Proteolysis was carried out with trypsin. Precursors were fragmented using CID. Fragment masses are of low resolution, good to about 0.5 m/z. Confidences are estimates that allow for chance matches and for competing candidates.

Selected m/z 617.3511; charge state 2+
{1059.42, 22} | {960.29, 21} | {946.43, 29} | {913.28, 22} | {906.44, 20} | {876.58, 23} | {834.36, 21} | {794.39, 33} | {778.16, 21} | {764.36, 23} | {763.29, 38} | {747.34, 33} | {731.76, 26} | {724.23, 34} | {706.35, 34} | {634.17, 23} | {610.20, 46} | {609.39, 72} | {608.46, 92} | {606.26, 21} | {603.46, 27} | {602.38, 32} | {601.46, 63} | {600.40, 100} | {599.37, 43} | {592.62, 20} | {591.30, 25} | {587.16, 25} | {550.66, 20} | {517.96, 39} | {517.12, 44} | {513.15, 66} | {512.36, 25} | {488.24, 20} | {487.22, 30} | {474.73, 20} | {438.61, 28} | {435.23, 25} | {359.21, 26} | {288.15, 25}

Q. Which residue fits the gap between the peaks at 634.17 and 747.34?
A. Measured gap 113.17 versus residue mass 113.08: a match to leucine or isoleucine (L/I).

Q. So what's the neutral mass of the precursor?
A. 1232.688 Da, the result of (m/z minus 1.00728) times 2.

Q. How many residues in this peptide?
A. 11 residues.

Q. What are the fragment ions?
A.
ion	m/z
y2	288.15
y3	359.21
y4	487.22
y9²⁺	517.12
y5	600.40
a6	606.26
parent-H2O²⁺	608.46
b6	634.17
b7	747.34
y6	763.29
y6 M+1	764.36
y7	834.36
b9	946.43
b10	1059.42

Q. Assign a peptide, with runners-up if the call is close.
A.
  SIQAAYIQAIR, 99%